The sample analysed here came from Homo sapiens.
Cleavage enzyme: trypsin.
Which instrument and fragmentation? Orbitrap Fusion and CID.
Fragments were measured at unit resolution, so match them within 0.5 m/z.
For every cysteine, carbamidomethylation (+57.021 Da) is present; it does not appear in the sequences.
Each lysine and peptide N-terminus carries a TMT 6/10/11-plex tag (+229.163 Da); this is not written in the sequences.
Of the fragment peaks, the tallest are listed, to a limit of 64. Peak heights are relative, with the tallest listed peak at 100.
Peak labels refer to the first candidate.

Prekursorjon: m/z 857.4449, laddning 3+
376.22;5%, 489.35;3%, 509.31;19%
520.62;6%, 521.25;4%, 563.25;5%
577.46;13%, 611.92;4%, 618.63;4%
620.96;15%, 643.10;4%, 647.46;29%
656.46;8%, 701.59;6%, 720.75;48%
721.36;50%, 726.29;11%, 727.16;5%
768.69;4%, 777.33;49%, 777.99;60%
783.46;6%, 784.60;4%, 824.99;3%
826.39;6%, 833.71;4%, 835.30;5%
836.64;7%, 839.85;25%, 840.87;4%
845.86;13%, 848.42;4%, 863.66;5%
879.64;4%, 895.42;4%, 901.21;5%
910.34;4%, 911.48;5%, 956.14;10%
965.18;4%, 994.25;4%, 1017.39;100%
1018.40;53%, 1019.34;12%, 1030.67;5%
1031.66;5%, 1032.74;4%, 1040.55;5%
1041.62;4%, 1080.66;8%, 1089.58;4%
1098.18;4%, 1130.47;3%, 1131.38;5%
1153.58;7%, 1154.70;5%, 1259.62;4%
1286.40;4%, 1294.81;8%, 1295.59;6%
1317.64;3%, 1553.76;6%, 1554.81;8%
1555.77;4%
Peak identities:
ion	m/z
y_9^2	509.31
b_9^2	577.46
b_11-H2O^2	647.46
b_11^2	656.46
b_12^2	721.36
b_13^2	777.33
b_6	783.46
b_7	911.48
y_9	1017.39
y_9 iso1	1018.40
b_8	1040.55
b_8 iso1	1041.62
y_10	1130.47
b_9	1153.58
b_9 iso1	1154.70
y_11	1259.62
b_13	1553.76
Proposed sequence: AIAQGIQELSAELPPEESESSR (90%)
Precursor mass error: +2.1 ppm
Bonds covered: 7 of 21
Protein: Rho GTPase-activating protein 27 (ARHGAP27, Q6ZUM4)
Observed mass: 2569.313 Da
Order not shown by the fragments: A1-I6, S10-A11, P14-R22